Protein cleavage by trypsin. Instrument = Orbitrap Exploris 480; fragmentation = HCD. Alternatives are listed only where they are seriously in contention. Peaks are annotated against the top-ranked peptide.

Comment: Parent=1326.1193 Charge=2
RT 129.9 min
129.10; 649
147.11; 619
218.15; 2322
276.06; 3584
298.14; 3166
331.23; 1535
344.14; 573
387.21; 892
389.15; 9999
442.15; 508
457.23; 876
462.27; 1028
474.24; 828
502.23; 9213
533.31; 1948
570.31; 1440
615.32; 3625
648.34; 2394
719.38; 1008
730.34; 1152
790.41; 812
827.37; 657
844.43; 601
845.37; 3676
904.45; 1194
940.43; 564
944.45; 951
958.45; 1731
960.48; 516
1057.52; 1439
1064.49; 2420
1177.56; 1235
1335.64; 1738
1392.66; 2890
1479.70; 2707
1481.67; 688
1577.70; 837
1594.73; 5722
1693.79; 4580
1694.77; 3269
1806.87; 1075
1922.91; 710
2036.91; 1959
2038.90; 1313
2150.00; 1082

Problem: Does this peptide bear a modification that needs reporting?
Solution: Yes, the following: carbamidomethylation on C2 and carbamidomethylation on C16.

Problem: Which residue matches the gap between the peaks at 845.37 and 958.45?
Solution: Gap: 113.08 | Match: leucine or isoleucine (L/I) | Residue mass: 113.08

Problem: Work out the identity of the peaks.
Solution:
147.11: y1
218.15: y2
331.23: y3
462.27: y4
533.31: y5
648.34: y6
719.38: y7
790.41: y8
904.45: y9
1064.49: y10
1177.56: y11
1335.64: y13
1392.66: y14
1479.70: y15
1594.73: y16
1693.79: y17
1806.87: y18
2036.91: y20
2150.00: y21
276.06: b2
389.15: b3
502.23: b4
615.32: b5
730.34: b6
845.37: b7
958.45: b8
1057.52: b9
129.10: y1-H2O
1577.70: y16-NH3
827.37: b7-H2O
940.43: b8-H2O
474.24: a4
387.21: int C[Carbamidomethyl]LL
457.23: int LIDD

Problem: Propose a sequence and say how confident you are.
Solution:
1) DC[Carbamidomethyl]LLIDDIVDSGGTLC[Carbamidomethyl]NAADAMLAK 99%

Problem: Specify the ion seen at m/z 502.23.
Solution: Ion: b4. m/z: 502.23. Corresponds to the first 4 residues (DCLL), charge 1+.

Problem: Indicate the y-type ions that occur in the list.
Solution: y1, y2, y3, y4, y5, y6, y7, y8, y9, y10, y11, y13, y14, y15, y16, y17, y18, y20 and y21.

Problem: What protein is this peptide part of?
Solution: Ribose-phosphate pyrophosphokinase (prs, Q1MDM1, Rhizobium johnstonii), residues 211 to 235 (shared; other genes: 2).